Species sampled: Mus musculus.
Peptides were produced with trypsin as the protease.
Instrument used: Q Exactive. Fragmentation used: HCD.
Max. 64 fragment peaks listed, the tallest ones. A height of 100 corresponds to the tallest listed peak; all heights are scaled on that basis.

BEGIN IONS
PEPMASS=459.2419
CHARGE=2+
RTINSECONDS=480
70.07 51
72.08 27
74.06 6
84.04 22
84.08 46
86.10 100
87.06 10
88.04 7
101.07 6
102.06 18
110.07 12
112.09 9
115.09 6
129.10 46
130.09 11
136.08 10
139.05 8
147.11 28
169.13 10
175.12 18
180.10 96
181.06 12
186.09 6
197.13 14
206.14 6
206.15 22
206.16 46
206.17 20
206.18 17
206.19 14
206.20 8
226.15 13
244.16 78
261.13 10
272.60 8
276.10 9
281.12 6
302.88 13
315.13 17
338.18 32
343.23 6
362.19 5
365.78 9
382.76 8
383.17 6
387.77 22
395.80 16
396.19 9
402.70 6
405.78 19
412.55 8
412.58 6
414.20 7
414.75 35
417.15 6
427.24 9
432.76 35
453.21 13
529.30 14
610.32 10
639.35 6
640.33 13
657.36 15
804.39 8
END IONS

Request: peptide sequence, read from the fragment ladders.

At charge 2+, a precursor m/z of 459.2419 gives a neutral mass of 916.469 Da.

y ladder, starting at 19.018 for water plus a proton, read from the C-terminus:
y1 147.11: +128.09 = K
y2 244.16: +97.05 = P
y3 343.23: +99.07 = V
y? 529.30: +186.07 = a gap that could be W, or A + D, or E + G
y? 657.36: +128.06 = Q
y? 804.39: +147.03 = M(+15.99)
Step from the last y ion to MH+: 113.09 = L/I

What the steps support is LM(+15.99)Q<186.07>VPK; they leave the rest open. L is written for L/I.

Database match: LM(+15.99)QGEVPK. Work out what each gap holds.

- GE: calculated 186.064, observed 186.07
Total: 916.469 Da calculated, 916.469 Da from the precursor.

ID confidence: very high
Peak labels:
ion	m/z
y1 +K	147.11
y2 +P	244.16
y3 +V	343.23
y5 +GE	529.30
y6 +Q	657.36
y7 +M(+15.99)	804.39
y7 2+	402.70
b2 +LM(+15.99)	261.13
y1-H2O	129.10
y1-NH3	130.09
y2-H2O	226.15
y6-H2O	639.35
y6-NH3	640.33
b2-CH4SO	197.13
b6-CH4SO	610.32
parent-CH4SO 2+	427.24
int(QGE)	315.13
int(QGEV)	414.20
immonium P	70.07
immonium V	72.08
immonium E-H2O	84.04
immonium K-NH3	84.08
immonium L/I	86.10
immonium Q	101.07
immonium E	102.06